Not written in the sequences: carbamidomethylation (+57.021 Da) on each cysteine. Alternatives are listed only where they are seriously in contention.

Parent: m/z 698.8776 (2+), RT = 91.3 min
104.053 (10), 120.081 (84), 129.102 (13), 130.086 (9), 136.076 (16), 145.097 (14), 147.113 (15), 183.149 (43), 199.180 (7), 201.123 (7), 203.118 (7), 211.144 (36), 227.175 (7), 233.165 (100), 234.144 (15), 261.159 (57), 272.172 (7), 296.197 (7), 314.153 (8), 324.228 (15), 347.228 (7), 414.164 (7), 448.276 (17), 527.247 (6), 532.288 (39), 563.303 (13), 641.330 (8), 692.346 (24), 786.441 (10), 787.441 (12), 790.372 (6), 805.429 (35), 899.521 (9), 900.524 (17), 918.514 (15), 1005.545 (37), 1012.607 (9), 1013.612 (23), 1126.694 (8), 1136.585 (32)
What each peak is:
mz,ion
104.053,imm(M)
120.081,imm(F)
129.102,y1-H2O+
130.086,y1-NH3+
147.113,y1+
199.180,internal-LL-CO
201.123,internal-SL
227.175,internal-LL
233.165,a2+
234.144,y2+
261.159,b2+
347.228,y3+
448.276,y4+
563.303,y5+
692.346,y6+
805.429,y7+
918.514,y8+
1005.545,y9+
1136.585,y10+
Assignment: LFMSLLEDTLSK (99%)
Modified residues: none | Chemical formula: C63H105N13O20S | Intensity explained: 62% | Protein: Ubiquitin carboxyl-terminal hydrolase 48 (USP48, Q86UV5) | Location: 188-199 | Residues the ladder does not order: L1-F2

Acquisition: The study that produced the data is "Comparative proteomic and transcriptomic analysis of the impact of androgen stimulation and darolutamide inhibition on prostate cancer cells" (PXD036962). The sample was obtained from Homo sapiens. Proteolytic enzyme: trypsin. The instrument in this experiment was Q Exactive Plus; ions were fragmented by HCD.